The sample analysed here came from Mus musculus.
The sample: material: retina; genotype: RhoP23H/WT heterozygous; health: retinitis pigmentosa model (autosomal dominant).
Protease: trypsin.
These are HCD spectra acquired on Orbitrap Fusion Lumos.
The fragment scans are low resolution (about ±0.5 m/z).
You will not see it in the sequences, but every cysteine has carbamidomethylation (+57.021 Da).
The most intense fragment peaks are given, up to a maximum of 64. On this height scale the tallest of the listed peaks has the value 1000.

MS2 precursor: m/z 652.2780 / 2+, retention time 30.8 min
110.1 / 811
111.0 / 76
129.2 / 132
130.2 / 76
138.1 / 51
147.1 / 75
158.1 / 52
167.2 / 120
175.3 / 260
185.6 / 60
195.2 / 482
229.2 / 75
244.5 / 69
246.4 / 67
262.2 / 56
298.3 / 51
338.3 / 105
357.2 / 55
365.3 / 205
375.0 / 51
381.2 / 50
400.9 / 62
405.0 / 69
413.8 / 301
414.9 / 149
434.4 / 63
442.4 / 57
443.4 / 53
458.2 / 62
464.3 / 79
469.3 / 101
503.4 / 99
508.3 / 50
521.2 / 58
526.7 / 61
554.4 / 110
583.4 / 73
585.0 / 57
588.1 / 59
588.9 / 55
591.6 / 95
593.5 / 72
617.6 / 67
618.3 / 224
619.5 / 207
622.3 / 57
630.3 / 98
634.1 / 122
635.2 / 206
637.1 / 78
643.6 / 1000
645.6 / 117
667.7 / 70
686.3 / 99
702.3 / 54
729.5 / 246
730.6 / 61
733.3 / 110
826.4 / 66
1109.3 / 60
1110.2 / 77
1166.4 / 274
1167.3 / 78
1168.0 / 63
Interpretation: HGSCEDCVLAR (secure)
Modified residues: only the fixed ones
Error: -2.3 ppm
Bond coverage: 8 of 10
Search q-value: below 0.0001
Annotation:
110.1 / 811 [?]
111.0 / 76 [?]
129.2 / 132 [?]
130.2 / 76 [?]
138.1 / 51 [?]
147.1 / 75 [?]
158.1 / 52 [y1-NH3]
167.2 / 120 [a2]
175.3 / 260 [y1]
185.6 / 60 [?]
195.2 / 482 [b2]
229.2 / 75 [y2-NH3]
244.5 / 69 [?]
246.4 / 67 [y2]
262.2 / 56 [?]
298.3 / 51 [?]
338.3 / 105 [?]
357.2 / 55 [?]
365.3 / 205 [?]
375.0 / 51 [?]
381.2 / 50 [?]
400.9 / 62 [?]
405.0 / 69 [?]
413.8 / 301 [?]
414.9 / 149 [?]
434.4 / 63 [?]
442.4 / 57 [b4]
443.4 / 53 [?]
458.2 / 62 [y4]
464.3 / 79 [?]
469.3 / 101 [?]
503.4 / 99 [?]
508.3 / 50 [?]
521.2 / 58 [?]
526.7 / 61 [?]
554.4 / 110 [?]
583.4 / 73 [?]
585.0 / 57 [?]
588.1 / 59 [?]
588.9 / 55 [?]
591.6 / 95 [?]
593.5 / 72 [?]
617.6 / 67 [?]
618.3 / 224 [y5]
619.5 / 207 [?]
622.3 / 57 [?]
630.3 / 98 [?]
634.1 / 122 [?]
635.2 / 206 [?]
637.1 / 78 [?]
643.6 / 1000 [parent-H2O++]
645.6 / 117 [?]
667.7 / 70 [?]
686.3 / 99 [b6]
702.3 / 54 [?]
729.5 / 246 [?]
730.6 / 61 [?]
733.3 / 110 [y6]
826.4 / 66 [?]
1109.3 / 60 [?]
1110.2 / 77 [?]
1166.4 / 274 [y10]
1167.3 / 78 [y10 isotope]
1168.0 / 63 [?]